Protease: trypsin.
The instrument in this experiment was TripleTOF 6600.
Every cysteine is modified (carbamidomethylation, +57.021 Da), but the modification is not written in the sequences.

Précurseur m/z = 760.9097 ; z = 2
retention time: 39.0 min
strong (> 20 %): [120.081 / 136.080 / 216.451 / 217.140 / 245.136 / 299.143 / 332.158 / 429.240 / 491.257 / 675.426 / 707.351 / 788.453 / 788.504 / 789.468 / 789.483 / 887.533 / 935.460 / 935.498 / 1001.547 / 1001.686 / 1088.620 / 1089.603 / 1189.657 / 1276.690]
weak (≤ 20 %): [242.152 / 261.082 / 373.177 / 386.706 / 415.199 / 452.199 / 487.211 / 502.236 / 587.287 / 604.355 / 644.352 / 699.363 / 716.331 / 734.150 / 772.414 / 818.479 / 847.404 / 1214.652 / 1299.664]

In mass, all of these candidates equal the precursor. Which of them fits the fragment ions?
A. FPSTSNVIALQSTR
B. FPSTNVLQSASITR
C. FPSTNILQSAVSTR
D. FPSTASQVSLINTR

The answer is A.

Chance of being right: 0.99
Annotated peaks:
491.257: y4+
604.355: y5+
788.453: y7+
887.533: y8+
1001.547: y9+
1088.620: y10+
1189.657: y11+
1276.690: y12+
245.136: b2+
332.158: b3+
415.199: b4-H2O+
502.236: b5-H2O+
716.331: b7-NH3+
217.140: a2+
242.152: internal LQ
373.177: internal PSTS
487.211: internal PSTSN
120.081: Imm-F
789.468: y7+ iso1